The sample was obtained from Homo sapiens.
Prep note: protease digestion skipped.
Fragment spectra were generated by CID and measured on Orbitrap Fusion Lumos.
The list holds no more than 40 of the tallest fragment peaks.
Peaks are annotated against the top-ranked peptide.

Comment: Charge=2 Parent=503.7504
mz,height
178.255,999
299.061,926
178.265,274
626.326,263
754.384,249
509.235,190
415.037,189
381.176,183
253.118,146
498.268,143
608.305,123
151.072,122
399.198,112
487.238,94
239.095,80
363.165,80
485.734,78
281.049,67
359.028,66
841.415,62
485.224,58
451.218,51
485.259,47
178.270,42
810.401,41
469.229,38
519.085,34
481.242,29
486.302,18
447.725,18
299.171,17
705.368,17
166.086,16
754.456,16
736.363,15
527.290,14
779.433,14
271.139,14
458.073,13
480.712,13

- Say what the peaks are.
  166.086: y1, 253.118: y2, 381.176: y4, 509.235: y5, 608.305: y6, 736.363: y7, 271.139: b3, 399.198: b4, 498.268: b5, 626.326: b6, 754.384: b8, 841.415: b9, 363.165: y4-H2O, 481.242: b5-NH3, 299.171: internal AQV

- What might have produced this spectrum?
  AQAQVQGASF
Confidence in the match: secure

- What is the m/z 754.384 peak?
  The ion at m/z 754.384 is b8, corresponding to the first 8 residues (AQAQVQGA), charge 1+.